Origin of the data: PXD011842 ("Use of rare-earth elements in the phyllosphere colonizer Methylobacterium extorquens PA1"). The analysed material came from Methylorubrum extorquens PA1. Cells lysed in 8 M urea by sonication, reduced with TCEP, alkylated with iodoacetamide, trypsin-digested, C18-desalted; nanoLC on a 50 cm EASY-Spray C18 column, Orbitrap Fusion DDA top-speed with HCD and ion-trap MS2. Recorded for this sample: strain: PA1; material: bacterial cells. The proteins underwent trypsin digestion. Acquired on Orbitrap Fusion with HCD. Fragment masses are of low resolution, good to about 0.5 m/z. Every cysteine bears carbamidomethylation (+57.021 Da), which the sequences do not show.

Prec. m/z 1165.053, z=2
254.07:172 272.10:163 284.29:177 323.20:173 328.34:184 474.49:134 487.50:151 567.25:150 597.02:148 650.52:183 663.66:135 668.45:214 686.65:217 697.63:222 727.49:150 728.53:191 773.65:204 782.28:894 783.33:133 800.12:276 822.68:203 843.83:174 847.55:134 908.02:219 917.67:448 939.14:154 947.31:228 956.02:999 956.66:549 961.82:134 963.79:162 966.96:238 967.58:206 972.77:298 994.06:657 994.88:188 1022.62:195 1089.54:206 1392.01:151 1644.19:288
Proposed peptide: STTEPGLPAEQEGDPGAAFANAAK - probable
Modifications: none
Elemental formula: C99H153N27O38
Explained intensity: 29%
Bonds covered: 5 of 23
Species: Methylorubrum extorquens
Observed mass: 2328.091 Da
Fragment annotation:
474.49 y5
668.45 b7-H2O
686.65 b7
822.68 y17++
917.67 y10
947.31 y20-H2O++
956.02 y20++
1089.54 y12
1644.19 y17